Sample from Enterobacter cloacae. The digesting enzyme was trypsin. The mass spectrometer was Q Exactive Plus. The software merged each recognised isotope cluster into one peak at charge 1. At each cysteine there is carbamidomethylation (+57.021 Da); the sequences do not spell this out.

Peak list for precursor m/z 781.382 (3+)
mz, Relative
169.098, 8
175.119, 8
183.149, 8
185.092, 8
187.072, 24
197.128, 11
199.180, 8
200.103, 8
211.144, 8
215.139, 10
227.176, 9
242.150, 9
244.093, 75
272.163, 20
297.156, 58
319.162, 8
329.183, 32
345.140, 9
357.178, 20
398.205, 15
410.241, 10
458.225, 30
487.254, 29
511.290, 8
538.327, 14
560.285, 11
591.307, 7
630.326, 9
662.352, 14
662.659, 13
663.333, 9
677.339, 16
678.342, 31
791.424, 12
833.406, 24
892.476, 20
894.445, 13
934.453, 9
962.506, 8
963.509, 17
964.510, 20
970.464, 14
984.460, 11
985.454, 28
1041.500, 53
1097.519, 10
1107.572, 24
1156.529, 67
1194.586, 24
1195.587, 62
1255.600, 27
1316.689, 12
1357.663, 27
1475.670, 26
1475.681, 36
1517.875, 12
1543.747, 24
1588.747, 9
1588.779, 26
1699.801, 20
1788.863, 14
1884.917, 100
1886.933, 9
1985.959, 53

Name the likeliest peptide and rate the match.
1. DAGITPAQIGYVN(deam)AHGTSTPAGDK (confidence 99%)

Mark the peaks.
169.10 internal PA | 187.07 b2+ | 197.13 internal IT-H2O | 200.10 internal AQ | 215.14 internal IT | 242.15 internal QI | 244.09 b3+ | 272.16 internal GIT | 297.16 internal PAQ | 319.16 y3+ | 329.18 a4+ | 357.18 b4+ | 398.21 internal TPAQ | 410.24 internal PAQI | 458.23 b5+ | 487.25 y5+ | 630.33 internal PAQIGY | 833.41 y9+ | 894.45 y18++ | 934.45 y19-NH3++ | 970.46 y10+ | 1041.50 y11+ | 1156.53 y12+ | 1255.60 y13+ | 1475.68 y15+ | 1588.75 y16+ | 1699.80 y17-NH3+ | 1884.92 y19+ | 1985.96 y20+

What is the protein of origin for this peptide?
3-oxoacyl-[acyl-carrier-protein] synthase 2 (fabF_3, A0A0M7HMJ0), residues 290 to 313; the same sequence is also encoded elsewhere (other genes: 6).

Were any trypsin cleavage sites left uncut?
No missed cleavages.

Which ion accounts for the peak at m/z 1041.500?
For m/z 1041.500, the assignment is y11+: the last 11 residues (AHGTSTPAGDK), charge 1+.

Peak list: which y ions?
y3, y5, y9, y10, y11, y12, y13, y15, y16, y18, y19 and y20.